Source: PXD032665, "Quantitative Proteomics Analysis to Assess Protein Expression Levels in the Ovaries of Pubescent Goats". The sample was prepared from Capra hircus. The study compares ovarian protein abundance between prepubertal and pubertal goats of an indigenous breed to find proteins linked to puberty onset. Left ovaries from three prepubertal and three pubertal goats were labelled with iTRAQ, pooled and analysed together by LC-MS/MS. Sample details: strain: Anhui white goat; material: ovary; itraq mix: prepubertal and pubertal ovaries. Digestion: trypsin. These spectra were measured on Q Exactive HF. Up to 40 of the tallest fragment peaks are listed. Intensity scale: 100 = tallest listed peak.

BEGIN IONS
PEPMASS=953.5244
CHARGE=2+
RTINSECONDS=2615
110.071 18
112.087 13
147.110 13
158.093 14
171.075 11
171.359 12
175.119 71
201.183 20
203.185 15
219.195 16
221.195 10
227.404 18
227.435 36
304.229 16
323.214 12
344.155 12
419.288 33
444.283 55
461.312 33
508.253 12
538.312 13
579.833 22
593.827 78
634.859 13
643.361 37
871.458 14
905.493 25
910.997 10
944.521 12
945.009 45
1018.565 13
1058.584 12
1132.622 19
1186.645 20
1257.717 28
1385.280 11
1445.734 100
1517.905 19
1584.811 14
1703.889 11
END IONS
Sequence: [+304.2054]-RPSENLGQVLFGER
Chance of being right: 99%
PTMs: an iTRAQ 8-plex tag on the N-terminus
Formula: C76[13C]7H136N25[15N]O25
Calculated mass: 1905.0375 Da
Error: -1.7 ppm
Matched intensity: 55%
Residues the ladder does not order: P2-E4, F11-E13
Labelled peaks:
y1+	175.119
y4+	508.253
y8+	905.493
y9+	1018.565
y10+	1132.622
y13+	1445.734
b1+	461.312
b7+	1058.584
b8+	1186.645
b8++	593.827
b9++	643.361
y1-NH3+	158.093
y3-NH3+	344.155
b5-NH3+	871.458
prec-H2O++	944.521
prec-NH3++	945.009
imm R-NH3	112.087